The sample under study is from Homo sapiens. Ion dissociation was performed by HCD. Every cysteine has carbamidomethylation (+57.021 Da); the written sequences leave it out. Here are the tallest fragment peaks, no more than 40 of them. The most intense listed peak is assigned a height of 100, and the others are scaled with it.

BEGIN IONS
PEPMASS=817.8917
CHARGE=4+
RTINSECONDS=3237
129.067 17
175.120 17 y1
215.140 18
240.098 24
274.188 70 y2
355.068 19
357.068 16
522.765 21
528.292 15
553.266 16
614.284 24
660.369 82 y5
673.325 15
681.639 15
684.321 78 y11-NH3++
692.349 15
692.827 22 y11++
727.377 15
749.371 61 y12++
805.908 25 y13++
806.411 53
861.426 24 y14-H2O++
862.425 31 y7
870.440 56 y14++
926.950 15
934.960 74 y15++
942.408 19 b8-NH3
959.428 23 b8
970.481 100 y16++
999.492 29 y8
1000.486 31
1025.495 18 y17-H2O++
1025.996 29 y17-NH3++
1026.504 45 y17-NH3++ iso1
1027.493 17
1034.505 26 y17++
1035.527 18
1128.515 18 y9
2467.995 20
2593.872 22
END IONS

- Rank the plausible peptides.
  QNKDALECLEQAEEIIQQEHSDKEEVR
Certainty: very high, 99%
Other candidates: none